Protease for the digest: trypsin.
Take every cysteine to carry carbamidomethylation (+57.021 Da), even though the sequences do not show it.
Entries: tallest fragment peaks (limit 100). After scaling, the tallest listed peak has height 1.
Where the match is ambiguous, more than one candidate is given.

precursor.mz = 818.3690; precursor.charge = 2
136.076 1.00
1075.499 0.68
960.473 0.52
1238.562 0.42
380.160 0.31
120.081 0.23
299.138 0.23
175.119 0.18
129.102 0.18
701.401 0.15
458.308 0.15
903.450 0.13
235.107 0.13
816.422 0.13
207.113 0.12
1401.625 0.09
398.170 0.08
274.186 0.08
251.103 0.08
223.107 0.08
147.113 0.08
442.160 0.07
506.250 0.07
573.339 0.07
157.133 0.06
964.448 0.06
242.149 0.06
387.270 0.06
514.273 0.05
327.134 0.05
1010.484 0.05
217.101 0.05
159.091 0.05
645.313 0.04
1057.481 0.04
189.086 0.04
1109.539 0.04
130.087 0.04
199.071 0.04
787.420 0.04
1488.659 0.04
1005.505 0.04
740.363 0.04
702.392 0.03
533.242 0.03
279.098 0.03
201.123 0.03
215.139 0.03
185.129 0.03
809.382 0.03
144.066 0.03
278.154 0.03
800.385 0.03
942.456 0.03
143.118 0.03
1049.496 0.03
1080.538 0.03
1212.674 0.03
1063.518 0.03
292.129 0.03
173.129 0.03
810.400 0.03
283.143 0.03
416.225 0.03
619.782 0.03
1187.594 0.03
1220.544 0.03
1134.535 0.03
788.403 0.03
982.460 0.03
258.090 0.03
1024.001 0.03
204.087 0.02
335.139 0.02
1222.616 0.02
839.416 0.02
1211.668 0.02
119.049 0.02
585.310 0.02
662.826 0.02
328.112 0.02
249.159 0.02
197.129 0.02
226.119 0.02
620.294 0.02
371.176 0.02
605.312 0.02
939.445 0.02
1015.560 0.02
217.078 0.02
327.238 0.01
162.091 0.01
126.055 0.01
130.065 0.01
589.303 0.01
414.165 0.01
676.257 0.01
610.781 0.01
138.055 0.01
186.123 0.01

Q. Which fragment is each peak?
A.
y1	175.12
y2	274.19
y3	387.27
y4	458.31
y5	573.34
y6	701.40
y7	816.42
y8	903.45
y9	960.47
y10	1075.50
y11	1238.56
y11(2+)	619.78
y12	1401.63
y13	1488.66
b2	235.11
b3	398.17
b5	676.26
y9-H2O	942.46
y10-H2O	1057.48
y11-H2O	1220.54
y11-H2O(2+)	610.78
b3-H2O	380.16
a2	207.11
internal AL-CO	157.13
internal AL	185.13
internal SY-CO	223.11
internal SY	251.10
internal YD	279.10
internal YY-CO	299.14
internal YY	327.13
internal SYY	414.17
internal YYD	442.16
imm. F	120.08
imm. Y	136.08

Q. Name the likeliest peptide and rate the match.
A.
- FSYYDGSDQDALVR: near certain

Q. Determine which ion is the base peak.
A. The peak at m/z 136.076 comes from imm. Y, that is, the immonium ion of tyrosine.

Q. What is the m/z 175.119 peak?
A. Peak m/z 175.119 -> y1: the last residue (R), charge 1+.

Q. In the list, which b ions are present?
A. b2, b3 and b5.